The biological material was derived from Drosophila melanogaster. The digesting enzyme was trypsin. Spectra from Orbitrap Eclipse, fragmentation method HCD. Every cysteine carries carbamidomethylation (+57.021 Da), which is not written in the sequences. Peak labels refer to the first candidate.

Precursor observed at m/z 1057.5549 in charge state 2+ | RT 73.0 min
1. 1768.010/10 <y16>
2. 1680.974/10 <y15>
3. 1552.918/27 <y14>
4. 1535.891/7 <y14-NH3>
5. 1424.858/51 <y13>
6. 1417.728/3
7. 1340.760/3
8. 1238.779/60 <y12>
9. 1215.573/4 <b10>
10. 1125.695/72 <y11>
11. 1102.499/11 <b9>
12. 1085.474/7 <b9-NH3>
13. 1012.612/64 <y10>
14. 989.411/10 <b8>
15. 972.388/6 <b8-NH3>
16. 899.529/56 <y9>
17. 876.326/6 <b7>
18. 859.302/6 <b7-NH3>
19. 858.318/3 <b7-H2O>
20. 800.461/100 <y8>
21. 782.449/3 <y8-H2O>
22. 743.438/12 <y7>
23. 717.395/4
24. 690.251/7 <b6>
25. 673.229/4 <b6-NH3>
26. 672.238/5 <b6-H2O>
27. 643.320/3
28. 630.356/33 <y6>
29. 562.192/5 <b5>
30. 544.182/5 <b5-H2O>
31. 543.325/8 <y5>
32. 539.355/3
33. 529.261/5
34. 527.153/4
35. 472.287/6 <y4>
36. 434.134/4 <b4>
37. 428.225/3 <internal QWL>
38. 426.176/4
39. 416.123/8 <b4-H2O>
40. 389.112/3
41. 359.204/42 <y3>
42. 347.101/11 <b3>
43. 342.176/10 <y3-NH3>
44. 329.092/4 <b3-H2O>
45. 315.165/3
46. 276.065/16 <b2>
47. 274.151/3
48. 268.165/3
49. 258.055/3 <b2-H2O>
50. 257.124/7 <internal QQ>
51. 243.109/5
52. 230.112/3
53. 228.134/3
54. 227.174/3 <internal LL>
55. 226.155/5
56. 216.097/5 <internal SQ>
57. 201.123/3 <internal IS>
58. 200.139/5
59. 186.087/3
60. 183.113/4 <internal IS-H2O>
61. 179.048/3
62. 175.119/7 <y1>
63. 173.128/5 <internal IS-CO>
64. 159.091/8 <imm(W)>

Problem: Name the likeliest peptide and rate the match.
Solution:
#1 CN(+0.98)ASQQWLLLVGISALPSR, probability 0.99

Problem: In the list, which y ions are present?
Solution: y1, y3, y4, y5, y6, y7, y8, y9, y10, y11, y12, y13, y14, y15 and y16.